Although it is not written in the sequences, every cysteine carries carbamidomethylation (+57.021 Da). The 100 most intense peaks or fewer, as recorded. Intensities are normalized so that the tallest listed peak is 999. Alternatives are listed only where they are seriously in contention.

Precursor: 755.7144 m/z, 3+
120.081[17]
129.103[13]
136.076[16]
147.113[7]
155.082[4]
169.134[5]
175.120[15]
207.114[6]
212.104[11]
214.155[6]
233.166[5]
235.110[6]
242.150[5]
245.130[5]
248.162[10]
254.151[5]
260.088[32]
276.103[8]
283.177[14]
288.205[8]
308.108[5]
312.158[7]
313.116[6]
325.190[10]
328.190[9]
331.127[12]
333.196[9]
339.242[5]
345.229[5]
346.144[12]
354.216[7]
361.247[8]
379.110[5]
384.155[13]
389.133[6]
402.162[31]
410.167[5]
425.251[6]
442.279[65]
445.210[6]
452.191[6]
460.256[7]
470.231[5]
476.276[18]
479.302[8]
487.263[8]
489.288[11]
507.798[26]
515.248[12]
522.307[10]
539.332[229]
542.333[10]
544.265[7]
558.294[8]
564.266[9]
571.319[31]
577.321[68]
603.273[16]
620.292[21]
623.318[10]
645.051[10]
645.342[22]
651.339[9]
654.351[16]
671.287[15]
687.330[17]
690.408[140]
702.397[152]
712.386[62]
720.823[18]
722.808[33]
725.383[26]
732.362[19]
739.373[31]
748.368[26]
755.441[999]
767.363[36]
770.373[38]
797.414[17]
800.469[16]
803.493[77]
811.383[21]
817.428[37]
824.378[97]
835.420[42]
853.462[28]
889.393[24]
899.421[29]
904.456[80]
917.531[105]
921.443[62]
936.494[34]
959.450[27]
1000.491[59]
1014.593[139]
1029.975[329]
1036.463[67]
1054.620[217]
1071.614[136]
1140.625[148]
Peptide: KIW[+31.9898]CFGPDGTGPNILTDITK
Confidence in the match: 65%
Measured neutral mass: 2264.121 Da
Explained peaks: imm. F at 120.081, y(1)-H2O at 129.103, y(1) at 147.113, y(2) at 248.162, internal PNI at 325.190, internal DGTG at 331.127, y(3) at 361.247, b(3) at 460.256, y(4) at 476.276, y(9)++ at 507.798, y(5) at 577.321, b(4)-NH3 at 603.273, b(4) at 620.292, internal PNILTD at 654.351, y(6) at 690.408, y(14)-H2O++ at 712.386, b(5) at 767.363, y(7) at 803.493, b(6) at 824.378, y(8) at 917.531, b(7) at 921.443, b(18)-H2O++ at 1000.491, y(9) at 1014.593, b(8) at 1036.463, y(10) at 1071.614

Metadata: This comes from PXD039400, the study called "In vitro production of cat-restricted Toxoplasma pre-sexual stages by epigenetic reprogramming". Organisms in this study: Homo sapiens and Toxoplasma gondii RH. The study tests whether the transcription factors AP2XII-1 and AP2XI-2 repress merozoite genes in Toxoplasma tachyzoites. Human fibroblasts were infected with an RH strain in which both factors carry auxin-inducible degrons. The cells were treated with indole-3-acetic acid for 24, 32 or 48 h or mock-treated, and whole-proteome changes were measured in three biological replicates per condition. Proteins were cut into peptides with trypsin. The experiment used Q Exactive HF as its mass spectrometer.